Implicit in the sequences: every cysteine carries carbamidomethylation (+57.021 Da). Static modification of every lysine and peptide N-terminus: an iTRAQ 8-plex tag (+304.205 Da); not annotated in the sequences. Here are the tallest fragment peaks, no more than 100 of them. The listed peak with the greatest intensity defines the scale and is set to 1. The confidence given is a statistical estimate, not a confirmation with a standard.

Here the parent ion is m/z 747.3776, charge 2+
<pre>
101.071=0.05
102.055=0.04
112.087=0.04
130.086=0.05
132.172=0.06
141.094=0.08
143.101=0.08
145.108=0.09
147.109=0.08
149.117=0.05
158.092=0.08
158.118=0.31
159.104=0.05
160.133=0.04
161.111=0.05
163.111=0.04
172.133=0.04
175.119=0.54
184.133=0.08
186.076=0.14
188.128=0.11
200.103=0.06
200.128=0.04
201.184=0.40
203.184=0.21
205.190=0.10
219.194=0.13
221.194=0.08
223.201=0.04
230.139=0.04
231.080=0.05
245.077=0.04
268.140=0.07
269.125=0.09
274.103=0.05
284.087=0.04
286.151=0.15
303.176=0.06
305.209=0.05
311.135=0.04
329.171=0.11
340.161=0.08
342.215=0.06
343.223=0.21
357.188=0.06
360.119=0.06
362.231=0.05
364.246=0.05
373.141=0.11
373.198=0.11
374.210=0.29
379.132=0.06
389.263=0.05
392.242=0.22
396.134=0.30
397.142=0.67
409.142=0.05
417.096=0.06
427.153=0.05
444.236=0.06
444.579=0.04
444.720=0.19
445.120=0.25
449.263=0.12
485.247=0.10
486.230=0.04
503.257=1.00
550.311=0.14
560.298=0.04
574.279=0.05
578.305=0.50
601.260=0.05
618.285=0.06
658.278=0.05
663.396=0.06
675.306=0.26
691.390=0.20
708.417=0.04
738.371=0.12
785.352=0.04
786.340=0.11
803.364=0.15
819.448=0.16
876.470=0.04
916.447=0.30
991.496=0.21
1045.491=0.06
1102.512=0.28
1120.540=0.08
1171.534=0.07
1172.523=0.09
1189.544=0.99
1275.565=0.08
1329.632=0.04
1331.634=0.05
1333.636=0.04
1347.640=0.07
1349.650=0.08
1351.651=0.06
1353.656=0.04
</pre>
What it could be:
#1 SGELQGDEAQR	99%
Theoretical neutral mass: 1492.7425 Da
Mass error: -1.2 ppm
Backbone bonds with an ion: 10 of 10
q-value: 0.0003
Protein: Solute carrier organic anion transporter family member 3A1 (Slco3a1, Q99N02)
Location: 15-25
Neutral mass: 1492.741 Da
Fragment matches:
175.119 → y1
303.176 → y2
374.210 → y3
503.257 → y4
618.285 → y5
675.306 → y6
803.364 → y7
916.447 → y8
1045.491 → y9
1102.512 → y10
392.242 → b1
449.263 → b2
578.305 → b3
691.390 → b4
819.448 → b5
876.470 → b6
991.496 → b7
1120.540 → b8
158.092 → y1-NH3
286.151 → y2-NH3
357.188 → y3-NH3
485.247 → y4-H2O
486.230 → y4-NH3
601.260 → y5-NH3
658.278 → y6-NH3
785.352 → y7-H2O
786.340 → y7-NH3
560.298 → b3-H2O
364.246 → a1
550.311 → a3
663.396 → a4
738.371 → precursor-H2O(2+)
200.103 → AQ internal
245.077 → DE internal
101.071 → imm(Q)
102.055 → imm(E)
112.087 → imm(R-NH3)
305.209 → intact tag

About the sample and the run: Sample organism: Rattus rattus. Peptides were generated by digestion with trypsin. Instrument: LTQ Orbitrap Velos; fragmentation: HCD.